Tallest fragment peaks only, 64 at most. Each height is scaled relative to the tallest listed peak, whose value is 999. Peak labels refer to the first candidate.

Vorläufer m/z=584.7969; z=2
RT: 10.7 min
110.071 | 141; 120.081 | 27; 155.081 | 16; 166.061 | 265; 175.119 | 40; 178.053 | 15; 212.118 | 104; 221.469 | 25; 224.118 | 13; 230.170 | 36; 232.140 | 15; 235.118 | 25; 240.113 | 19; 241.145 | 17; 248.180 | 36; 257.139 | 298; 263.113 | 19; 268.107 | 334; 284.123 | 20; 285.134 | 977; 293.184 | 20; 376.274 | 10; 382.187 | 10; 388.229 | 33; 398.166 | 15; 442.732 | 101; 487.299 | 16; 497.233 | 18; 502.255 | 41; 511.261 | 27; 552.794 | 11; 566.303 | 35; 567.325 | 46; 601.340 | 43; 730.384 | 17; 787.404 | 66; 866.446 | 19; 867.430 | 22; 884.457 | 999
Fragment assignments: {"y1": 175.12, "y2": 232.14, "y4": 388.23, "y5": 487.30, "y6": 601.34, "y7": 730.38, "y8": 787.40, "y9": 884.46, "y9 2+": 442.73, "y10 2+": 511.26, "b2": 285.13, "b3": 382.19, "y9-H2O": 866.45, "y9-NH3": 867.43, "y10-H2O 2+": 502.26, "a2": 257.14, "int. PG": 155.08, "int. HP": 235.12, "int. PGE": 284.12, "int. PGEN": 398.17, "int. PGENV": 497.23, "imm H": 110.07, "imm F": 120.08}
Likeliest peptide: FHPGENVGVGR
P(correct): 99%
Elemental formula: C51H77N17O15; Monoisotopic mass: 1167.5785 Da; Precursor error: +0.6 ppm; Share of listed intensity explained: 75%; Cleavages seen: 9 of 10; Taxon: Oceanidesulfovibrio marinus; Precursor neutral mass: 1167.579 Da

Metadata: Source organism: Oceanidesulfovibrio marinus. Conditions of this sample: run type: fraction series; strain: CS1; material: cells. Proteins were cut into peptides with trypsin. Spectra were acquired by HCD fragmentation; the instrument was Q Exactive Plus.